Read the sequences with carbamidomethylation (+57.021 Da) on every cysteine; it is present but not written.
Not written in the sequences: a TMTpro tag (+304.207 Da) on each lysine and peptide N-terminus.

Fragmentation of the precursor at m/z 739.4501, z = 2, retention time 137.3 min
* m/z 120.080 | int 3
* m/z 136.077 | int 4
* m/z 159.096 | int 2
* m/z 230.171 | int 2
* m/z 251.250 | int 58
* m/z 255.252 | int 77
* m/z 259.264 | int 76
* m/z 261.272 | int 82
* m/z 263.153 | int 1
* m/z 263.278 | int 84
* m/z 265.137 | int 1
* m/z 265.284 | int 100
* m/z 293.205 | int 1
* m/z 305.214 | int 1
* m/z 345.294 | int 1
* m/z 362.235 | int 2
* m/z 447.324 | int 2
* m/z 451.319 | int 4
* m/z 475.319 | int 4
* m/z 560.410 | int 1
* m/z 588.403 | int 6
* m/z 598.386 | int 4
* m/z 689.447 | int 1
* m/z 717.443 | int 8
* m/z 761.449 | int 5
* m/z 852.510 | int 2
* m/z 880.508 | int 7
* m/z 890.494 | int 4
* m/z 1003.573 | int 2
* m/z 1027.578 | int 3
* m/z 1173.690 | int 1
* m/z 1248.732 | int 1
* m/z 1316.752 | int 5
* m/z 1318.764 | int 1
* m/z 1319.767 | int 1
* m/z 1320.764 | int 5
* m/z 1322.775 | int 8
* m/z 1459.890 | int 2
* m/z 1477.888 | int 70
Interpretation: GLLEYFK (confidence 90%)
Formula: C59[13C]14H114N10[15N]4O17 | Theoretical neutral mass: 1476.8837 Da | Error: +1.3 ppm | Cleavages seen: 6 of 6 | Measured neutral mass: 1476.886 Da | Residues the ladder does not order: none
Matched peaks:
- F immonium, 120.080
- Y immonium, 136.077
- whole tag, 305.214
- b1, 362.235
- a2, 447.324
- y1, 451.319
- b2, 475.319
- a3, 560.410
- b3, 588.403
- y2, 598.386
- a4, 689.447
- b4, 717.443
- y3, 761.449
- a5, 852.510
- b5, 880.508
- y4, 890.494
- y5, 1003.573
- b6, 1027.578
- precursor, 1477.888

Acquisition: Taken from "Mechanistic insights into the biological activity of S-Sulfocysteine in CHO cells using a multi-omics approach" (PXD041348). Sample: Cricetulus griseus. Conditions of this sample: run type: fraction series; strain: CHO-K1 GS; material: cells; extract: tryptic peptides, high pH reversed-phase fraction; fraction: fraction 4. The peptides result from digestion with trypsin. What were the spectra measured on? timsTOF Pro.